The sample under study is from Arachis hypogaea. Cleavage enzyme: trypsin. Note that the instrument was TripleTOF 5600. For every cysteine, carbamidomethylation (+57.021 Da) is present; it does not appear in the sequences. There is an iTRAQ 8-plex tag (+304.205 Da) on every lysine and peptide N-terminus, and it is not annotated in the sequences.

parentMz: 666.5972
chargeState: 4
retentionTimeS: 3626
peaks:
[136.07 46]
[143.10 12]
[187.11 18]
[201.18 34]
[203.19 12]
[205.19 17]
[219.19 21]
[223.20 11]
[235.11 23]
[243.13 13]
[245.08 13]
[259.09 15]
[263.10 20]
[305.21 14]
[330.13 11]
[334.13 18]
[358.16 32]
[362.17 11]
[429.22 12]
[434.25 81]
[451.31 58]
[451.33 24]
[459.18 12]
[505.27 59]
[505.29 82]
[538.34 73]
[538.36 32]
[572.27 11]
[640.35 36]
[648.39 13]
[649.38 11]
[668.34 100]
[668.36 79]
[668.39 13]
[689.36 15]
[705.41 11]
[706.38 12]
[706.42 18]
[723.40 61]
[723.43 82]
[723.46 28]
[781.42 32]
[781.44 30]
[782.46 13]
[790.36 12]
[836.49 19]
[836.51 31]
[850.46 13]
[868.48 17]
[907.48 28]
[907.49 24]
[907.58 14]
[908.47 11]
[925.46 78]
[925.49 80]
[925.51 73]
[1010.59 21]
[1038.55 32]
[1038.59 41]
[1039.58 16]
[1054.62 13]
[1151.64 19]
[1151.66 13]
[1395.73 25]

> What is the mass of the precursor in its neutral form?
It is 2662.360 Da, since (m/z − 1.00728) × 4 gives that value.

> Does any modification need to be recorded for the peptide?
Negative.

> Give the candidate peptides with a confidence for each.
#1 EAYLSGLLEDVDFALGQSK	99%

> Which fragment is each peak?
Imm-Y at 136.07 | internal AY at 235.11 | internal DF at 263.10 | whole tag at 305.21 | internal LED at 358.16 | internal VDF at 362.17 | b1 at 434.25 | y1 at 451.31 | b2 at 505.29 | a3 at 640.35 | y3-H2O at 648.39 | y3-NH3 at 649.38 | b3 at 668.36 | y4-H2O at 705.41 | y4 at 723.43 | b4 at 781.44 | y5 at 836.51 | b5-H2O at 850.46 | b5 at 868.48 | b6-H2O at 907.49 | b6 at 925.49 | b7 at 1038.59 | y7 at 1054.62 | y8-H2O at 1151.64 | b8 at 1151.66 | b10 at 1395.73

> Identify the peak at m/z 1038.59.
m/z 1038.59: b7, the first 7 residues (EAYLSGL), charge 1+.

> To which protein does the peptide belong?
Purple acid phosphatase (Ahy_B03g061944, A0A444ZSJ4), residues 201 to 219 (other genes whose proteins hold it: 1).

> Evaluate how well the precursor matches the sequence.
Taking 666.6152 as the calculated m/z, the error equals -26.9 ppm.